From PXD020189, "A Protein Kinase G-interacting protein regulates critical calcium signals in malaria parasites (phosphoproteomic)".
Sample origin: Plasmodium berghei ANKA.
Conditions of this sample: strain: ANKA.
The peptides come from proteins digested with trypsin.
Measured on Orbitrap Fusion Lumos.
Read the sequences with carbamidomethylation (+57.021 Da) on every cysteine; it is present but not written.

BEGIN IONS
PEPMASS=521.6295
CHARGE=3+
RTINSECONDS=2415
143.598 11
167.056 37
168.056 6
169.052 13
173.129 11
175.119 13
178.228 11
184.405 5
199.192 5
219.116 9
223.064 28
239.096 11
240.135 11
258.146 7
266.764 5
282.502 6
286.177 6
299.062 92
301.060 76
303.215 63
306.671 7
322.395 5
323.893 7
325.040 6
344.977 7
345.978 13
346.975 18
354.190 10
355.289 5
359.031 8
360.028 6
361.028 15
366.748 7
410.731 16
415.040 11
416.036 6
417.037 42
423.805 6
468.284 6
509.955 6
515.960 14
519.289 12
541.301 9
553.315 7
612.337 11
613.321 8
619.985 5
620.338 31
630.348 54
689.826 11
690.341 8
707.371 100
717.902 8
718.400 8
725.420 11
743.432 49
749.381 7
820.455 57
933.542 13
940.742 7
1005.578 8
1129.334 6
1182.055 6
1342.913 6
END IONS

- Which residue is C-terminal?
  R, arginine.

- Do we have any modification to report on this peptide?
  No, none.

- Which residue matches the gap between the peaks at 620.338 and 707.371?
  The peaks are 87.033 apart, matching serine (S) with residue mass 87.032.

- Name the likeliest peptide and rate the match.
  KETVTAILSTTDKR
Match probability: 99%
Could also be: none found

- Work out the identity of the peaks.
  y6 = 707.371, y2 = 303.215, y7 = 820.455, b6 = 630.348, b7 = 743.432, y5 = 620.338, y7 2+ = 410.731, p-NH3 3+ = 515.960, y1 = 175.119, y8 = 933.542, y4 = 519.289, b2-H2O = 240.135, b7-H2O = 725.420, b6-H2O = 612.337, y2-NH3 2+ = 143.598, y6 2+ = 354.190, b5-H2O = 541.301, y13 2+ M+1 = 718.400, b6-NH3 = 613.321, y13 2+ = 717.902, y6-NH3 = 690.341, b6-H2O 2+ = 306.671, y10 2+ = 553.315, b2 = 258.146, int TAI = 286.177

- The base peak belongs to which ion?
  The peak at m/z 707.371 belongs to y6, i.e. the last 6 residues (STTDKR), charge 1+.

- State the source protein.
  26S proteasome regulatory subunit RPN2, putative (PBANKA_1329700, A0A509ANM5), residues 1031 to 1044.

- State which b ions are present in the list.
  b2, b6 and b7.